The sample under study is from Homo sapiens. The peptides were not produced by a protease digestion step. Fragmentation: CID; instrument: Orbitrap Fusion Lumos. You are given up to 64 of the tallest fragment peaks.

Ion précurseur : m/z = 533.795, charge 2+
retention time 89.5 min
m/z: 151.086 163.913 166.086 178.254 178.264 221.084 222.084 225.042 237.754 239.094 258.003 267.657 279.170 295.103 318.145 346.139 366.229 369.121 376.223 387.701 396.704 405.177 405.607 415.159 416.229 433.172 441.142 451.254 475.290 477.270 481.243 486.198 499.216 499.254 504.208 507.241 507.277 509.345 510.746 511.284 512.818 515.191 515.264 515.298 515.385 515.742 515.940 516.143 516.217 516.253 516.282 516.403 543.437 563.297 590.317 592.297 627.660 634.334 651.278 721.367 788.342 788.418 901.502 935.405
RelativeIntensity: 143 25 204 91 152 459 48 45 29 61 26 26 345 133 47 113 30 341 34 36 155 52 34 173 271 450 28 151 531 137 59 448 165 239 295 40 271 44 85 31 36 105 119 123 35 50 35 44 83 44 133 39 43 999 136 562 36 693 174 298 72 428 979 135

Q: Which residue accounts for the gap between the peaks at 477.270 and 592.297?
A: Gap: 115.027 | Match: aspartate (D) | Residue mass: 115.027

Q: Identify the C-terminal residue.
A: F = phenylalanine.

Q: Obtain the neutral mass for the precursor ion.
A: Evaluating 2 × (m/z − 1.00728) gives 1065.575 Da.

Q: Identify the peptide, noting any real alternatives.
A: VYLTDPVLF
Confidence: 99%
Other possibilities: n/a

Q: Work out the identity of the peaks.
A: 166.09 y(1)+, 279.17 y(2)+, 475.29 y(4)+, 590.32 y(5)+, 376.22 b(3)+, 477.27 b(4)+, 592.30 b(5)+, 788.42 b(7)+, 901.50 b(8)+